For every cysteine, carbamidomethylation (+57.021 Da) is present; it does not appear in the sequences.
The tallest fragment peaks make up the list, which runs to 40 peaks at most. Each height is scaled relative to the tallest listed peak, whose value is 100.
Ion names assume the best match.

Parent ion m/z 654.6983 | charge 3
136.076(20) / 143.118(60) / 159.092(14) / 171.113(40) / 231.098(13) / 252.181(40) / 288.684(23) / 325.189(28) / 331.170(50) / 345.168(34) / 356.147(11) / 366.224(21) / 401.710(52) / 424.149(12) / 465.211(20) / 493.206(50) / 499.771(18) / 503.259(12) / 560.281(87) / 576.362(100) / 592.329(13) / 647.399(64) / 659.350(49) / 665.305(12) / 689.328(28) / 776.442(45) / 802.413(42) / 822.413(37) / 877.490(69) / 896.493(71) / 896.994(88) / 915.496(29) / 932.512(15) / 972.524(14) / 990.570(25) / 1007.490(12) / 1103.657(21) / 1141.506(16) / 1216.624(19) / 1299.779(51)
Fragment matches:
| m/z | ion |
|---|---|
| 576.362 | y5 |
| 896.994 | y16++ M+1 |
| 896.493 | y16++ |
| 877.490 | y8 |
| 647.399 | y6 |
| 143.118 | a2 |
| 1299.779 | y12 |
| 493.206 | internal-PEEH |
| 776.442 | y7 |
| 171.113 | b2 |
| 252.181 | y2 |
| 689.328 | internal-PEEHPV |
| 325.189 | internal-PLN |
| 990.570 | y9 |
| 288.684 | y5++ |
| 1103.657 | y10 |
| 366.224 | y3 |
| 972.524 | b9 |
| 231.098 | internal-TE |
| 356.147 | internal-PEE |
Top candidate: VAPEEHPVLLTEAPLNPK[Label:13C(6)15N(2)] - 99%
Modifications: a heavy SILAC label on K18
Molecular formula: C83[13C]6H144N20[15N]2O27
Calculated monoisotopic mass: 1961.0713 Da
Backbone bonds with an ion: 10 of 17
Neutral mass: 1961.073 Da

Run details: Origin (species): Homo sapiens. Sample conditions: strain: PC-3; material: cells; extract: streptavidin pull-down of APEX-biotinylated proteins; silac mix: light empty-vector APEX control and heavy APEX-G3BP1. Enzyme used for proteolysis: trypsin. Which instrument and fragmentation? Orbitrap Fusion Lumos and HCD.